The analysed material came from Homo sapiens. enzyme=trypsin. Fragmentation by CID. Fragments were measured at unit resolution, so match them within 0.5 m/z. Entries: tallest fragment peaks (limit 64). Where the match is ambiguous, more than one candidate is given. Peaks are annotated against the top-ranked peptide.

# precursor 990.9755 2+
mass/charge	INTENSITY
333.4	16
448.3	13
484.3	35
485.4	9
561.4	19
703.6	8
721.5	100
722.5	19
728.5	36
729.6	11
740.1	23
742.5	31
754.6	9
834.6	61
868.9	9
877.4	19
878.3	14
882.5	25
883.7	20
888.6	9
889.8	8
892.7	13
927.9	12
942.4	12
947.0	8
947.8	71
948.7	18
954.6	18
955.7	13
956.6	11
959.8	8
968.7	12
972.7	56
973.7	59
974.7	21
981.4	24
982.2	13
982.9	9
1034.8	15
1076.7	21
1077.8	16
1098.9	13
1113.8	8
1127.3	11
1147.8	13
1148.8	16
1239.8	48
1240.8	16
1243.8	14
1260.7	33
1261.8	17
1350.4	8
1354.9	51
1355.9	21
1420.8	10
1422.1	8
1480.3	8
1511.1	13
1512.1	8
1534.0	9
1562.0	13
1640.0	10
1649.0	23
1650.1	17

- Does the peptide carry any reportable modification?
  Yes. Mods: formylation on K5 and carbamidomethylation on C11.

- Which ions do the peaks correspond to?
  333.4 is y3 +GTR, 448.3 is y4 +D, 561.4 is y5 +L, 721.5 is y6 +C[Carbamidomethyl], 834.6 is y7 +L, 947.8 is y8 +L, 1076.7 is y9 +E, 1239.8 is y10 +Y, 1354.9 is y11 +D, 1640.0 is y13 +EK[Formyl], 742.5 is b6, 1034.8 is b8 +YE, 1147.8 is b9 +L, 1260.7 is b10 +L, 1420.8 is b11 +C[Carbamidomethyl], 1534.0 is b12 +L, 1649.0 is b13 +D, 703.6 is y6-18, 888.6 is b7-17, 1243.8 is b10-17, 722.5 is y6 iso1, 948.7 is y8 iso1, 1077.8 is y9 iso1, 1240.8 is y10 iso1, 1261.8 is b10 iso1, 1355.9 is y11 iso1, 1650.1 is b13 iso1

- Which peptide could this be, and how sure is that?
  NLNEK[Formyl]DYELLC[Carbamidomethyl]LDGTR
Assignment confidence: probable